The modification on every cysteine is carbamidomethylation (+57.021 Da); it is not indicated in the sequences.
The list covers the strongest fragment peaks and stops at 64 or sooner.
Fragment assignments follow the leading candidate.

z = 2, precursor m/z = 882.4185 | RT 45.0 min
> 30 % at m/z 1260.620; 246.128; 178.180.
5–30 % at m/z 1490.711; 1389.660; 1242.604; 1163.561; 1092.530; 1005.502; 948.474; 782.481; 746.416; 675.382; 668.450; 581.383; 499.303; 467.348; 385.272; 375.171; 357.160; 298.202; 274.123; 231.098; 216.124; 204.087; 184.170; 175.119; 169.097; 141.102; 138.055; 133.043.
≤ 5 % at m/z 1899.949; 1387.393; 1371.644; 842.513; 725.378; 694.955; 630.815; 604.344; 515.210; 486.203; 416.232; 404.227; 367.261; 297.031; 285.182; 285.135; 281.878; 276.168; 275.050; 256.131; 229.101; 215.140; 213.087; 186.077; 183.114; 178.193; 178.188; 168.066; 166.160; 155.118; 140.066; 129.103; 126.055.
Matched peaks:
175.12  y(1) +R
276.17  y(2) +T
404.23  y(3) +Q
604.34  y(5) +SI
675.38  y(6) +A
746.42  y(7) +A
948.47  y(9) +SD
1005.50  y(10) +G
1092.53  y(11) +S
1163.56  y(12) +A
1260.62  y(13) +P
630.82  y(13) 2+
1389.66  y(14) +E
1490.71  y(15) +T
274.12  b(2) +CL
375.17  b(3) +T
499.30  y(4)-H2O
1242.60  y(13)-H2O
1371.64  y(14)-H2O
357.16  b(3)-H2O
486.20  b(4)-H2O
133.04  a(1)
246.13  a(2)
141.10  PA-CO internal
169.10  PA internal
213.09  TE-H2O internal
215.14  LT internal
231.10  TE internal
256.13  PAS internal
515.21  PASGSD internal
Best candidate: CLTEPASGSDAASIQTR
Confidence: 0.99
Modifications: only the fixed ones
Precursor error: +3.9 ppm
Intensity explained: 60%
Order not shown by the fragments: C1-L2, S9-D10, S13-I14

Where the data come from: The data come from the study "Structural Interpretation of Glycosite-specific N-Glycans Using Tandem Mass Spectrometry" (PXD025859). Proteins reduced (DTT), alkylated (iodoacetamide), trypsin digested twice, desalted on C18/HLB; intact glycopeptides enriched by Oasis MAX and/or ZIC-HILIC in different orders; some treated with exoglycosidases; LC-MS/MS on Orbitrap Fusion Lumos with stepped collision energy. Recorded for this sample: organism: Mus musculus; material: brain; treatment: fucosidase. The peptides result from digestion with trypsin. Acquisition: HCD on Orbitrap Fusion Lumos.